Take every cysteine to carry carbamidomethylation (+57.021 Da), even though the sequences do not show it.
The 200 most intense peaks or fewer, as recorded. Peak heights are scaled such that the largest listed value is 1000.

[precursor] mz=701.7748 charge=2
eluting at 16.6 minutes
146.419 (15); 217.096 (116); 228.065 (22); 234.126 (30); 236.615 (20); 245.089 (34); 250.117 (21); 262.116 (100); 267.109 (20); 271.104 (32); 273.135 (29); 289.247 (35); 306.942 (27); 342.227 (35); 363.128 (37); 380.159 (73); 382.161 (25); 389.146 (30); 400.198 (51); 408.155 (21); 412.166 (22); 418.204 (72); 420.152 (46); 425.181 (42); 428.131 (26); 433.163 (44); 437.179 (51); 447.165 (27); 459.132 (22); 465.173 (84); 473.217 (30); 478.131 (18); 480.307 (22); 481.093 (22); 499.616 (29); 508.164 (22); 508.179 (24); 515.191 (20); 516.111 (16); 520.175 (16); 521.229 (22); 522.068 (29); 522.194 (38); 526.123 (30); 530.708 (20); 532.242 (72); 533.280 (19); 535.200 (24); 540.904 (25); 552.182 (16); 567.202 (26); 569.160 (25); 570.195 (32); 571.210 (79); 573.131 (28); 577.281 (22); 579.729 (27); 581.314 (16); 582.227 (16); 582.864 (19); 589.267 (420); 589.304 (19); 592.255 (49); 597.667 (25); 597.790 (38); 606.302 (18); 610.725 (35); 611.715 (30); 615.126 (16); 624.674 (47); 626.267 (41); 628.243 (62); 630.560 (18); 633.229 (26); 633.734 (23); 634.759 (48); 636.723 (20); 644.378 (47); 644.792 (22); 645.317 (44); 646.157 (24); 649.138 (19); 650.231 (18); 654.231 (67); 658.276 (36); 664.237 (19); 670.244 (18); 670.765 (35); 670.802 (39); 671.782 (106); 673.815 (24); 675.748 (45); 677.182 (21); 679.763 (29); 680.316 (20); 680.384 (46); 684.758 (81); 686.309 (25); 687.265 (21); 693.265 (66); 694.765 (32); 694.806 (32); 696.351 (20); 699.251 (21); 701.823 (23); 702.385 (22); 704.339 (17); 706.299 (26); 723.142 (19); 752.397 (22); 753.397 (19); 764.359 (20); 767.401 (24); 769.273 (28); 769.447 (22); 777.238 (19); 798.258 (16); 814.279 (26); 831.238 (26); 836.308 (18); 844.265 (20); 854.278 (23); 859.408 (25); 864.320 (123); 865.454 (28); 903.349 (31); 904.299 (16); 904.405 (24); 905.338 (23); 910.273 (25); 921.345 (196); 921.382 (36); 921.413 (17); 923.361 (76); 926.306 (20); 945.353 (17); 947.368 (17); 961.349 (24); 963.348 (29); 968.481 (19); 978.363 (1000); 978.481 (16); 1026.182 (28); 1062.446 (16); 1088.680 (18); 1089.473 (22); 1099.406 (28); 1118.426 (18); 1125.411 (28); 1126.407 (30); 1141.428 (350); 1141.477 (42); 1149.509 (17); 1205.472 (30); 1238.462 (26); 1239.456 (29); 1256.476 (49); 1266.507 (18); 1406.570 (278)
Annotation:
m/z 418.204: y3 +ENR
m/z 532.242: y4 +N
m/z 589.267: y5 +G
m/z 864.320: y7 +CD
m/z 921.345: y8 +G
m/z 978.363: y9 +G
m/z 1141.428: y10 +Y
m/z 571.210: y10(2+)
m/z 628.243: y11(2+) +N
m/z 262.116: b2 +FN
m/z 425.181: b3 +Y
m/z 699.251: b6 +GGC
m/z 814.279: b7 +D
m/z 400.198: y3-H2O
m/z 687.265: y6-NH3
m/z 961.349: y9-NH3
m/z 1238.462: y11-NH3
m/z 245.089: b2-NH3
m/z 408.155: b3-NH3
m/z 465.173: b4-NH3
m/z 522.194: b5-NH3
m/z 854.278: b8-NH3
m/z 234.126: a2
m/z 693.265: precursor-NH3(2+)
m/z 1239.456: y11-NH3 13C
First choice: FNYGGCDGNENR (prob. 99%)
Chemical formula: C56H79N19O22S; Calculated mass: 1401.5368 Da; Mass error: -1.2 ppm; Bond coverage: 9 of 11; Observed mass: 1401.535 Da

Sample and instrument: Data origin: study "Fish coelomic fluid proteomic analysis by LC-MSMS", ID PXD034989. Digestion was done with trypsin. Instrument of acquisition: timsTOF Pro.